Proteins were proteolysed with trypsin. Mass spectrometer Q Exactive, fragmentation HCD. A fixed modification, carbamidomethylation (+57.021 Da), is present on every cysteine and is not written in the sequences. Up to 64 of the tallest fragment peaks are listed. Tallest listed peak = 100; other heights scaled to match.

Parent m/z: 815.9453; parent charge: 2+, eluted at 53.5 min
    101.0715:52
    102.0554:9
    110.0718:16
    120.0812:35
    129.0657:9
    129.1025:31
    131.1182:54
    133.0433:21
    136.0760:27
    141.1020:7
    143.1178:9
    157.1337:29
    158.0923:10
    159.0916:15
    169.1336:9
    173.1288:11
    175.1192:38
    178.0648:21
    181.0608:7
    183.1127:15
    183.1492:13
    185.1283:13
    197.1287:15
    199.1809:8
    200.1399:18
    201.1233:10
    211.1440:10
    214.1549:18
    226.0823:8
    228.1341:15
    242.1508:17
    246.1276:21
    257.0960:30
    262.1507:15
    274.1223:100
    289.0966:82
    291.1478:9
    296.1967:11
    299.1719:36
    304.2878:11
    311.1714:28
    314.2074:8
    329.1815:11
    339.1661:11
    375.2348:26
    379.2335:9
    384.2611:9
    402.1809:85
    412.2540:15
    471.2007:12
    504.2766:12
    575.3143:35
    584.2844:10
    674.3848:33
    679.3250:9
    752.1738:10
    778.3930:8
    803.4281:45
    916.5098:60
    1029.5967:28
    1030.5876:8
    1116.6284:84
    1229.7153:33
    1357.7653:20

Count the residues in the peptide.
Length: 14 residues.

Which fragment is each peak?
  175.12 y1 +R
  262.15 y2 +S
  375.23 y3 +L
  504.28 y4 +E
  575.31 y5 +A
  674.38 y6 +V
  803.43 y7 +E
  916.51 y8 +L
  1029.60 y9 +L
  1116.63 y10 +S
  1229.72 y11 +L
  1357.77 y12 +Q
  274.12 b2 +IC
  402.18 b3 +Q
  158.09 y1-NH3
  584.28 b5-H2O
  246.13 a2
  173.13 int. LS-CO
  183.11 int. LS-H2O
  201.12 int. LS
  214.15 int. QL-CO
  242.15 int. QL
  289.10 int. CQ
  296.20 int. LSL-H2O
  311.17 int. QLS-H2O
  314.21 int. LSL
  329.18 int. QLS
  101.07 imm(Q)
  102.06 imm(E)
  133.04 imm(C(cam))

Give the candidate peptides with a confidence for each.
ICQLSLLEVAELSR
How sure: 99%
Also possible: none found

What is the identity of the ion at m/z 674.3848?
m/z 674.3848 is assigned as y6, that is, the last 6 residues (VAELSR), charge 1+.